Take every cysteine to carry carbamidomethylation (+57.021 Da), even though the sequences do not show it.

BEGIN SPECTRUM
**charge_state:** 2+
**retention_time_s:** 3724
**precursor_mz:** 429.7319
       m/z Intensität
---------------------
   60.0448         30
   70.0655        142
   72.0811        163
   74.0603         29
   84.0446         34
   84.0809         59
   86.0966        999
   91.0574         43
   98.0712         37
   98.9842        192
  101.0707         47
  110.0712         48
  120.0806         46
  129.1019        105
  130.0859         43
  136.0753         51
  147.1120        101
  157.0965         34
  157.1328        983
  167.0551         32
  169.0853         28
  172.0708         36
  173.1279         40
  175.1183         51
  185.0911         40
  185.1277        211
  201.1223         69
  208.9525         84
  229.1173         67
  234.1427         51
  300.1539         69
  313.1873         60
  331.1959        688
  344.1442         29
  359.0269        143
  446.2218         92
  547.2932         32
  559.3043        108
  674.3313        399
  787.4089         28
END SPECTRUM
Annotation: 147.1120: y_1+; 234.1427: y_2+; 331.1959: y_3+; 446.2218: y_4+; 559.3043: y_5+; 674.3313: y_6+; 787.4089: y_7+; 185.1277: b_2+; 300.1539: b_3+; 129.1019: y_1-H2O+; 130.0859: y_1-NH3+; 313.1873: y_3-H2O+; 157.1328: a_2+; 157.0965: int PS-CO; 185.0911: int PS; 201.1223: int LD-CO; 229.1173: int LD; 344.1442: int DLD; 60.0448: imm(S); 70.0655: imm(P); 84.0809: imm(K-NH3); 86.0966: imm(L/I)
Candidate: ALDLDPSK, firm
Chemical formula: C37H63N9O14
Theoretical neutral mass: 857.4494 Da
From protein: 3-ketoacyl-CoA thiolase, mitochondrial (Acaa2, Q8BWT1)
Protein's organism: Mus musculus
Precursor neutral mass: 857.449 Da
Order not fixed by the main ion series: none

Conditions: Organism(s): Mus musculus. Proximity labeling proteomics was used to identify the proteome of plaque-associated axonal spheroids in Alzheimer's disease model mice. Brain sections from 5XFAD mice were labeled using Lamp1 as the bait and compared with a control labeling reaction. Peptides were generated by digestion with trypsin. Acquisition details: instrument Q Exactive, fragmentation HCD.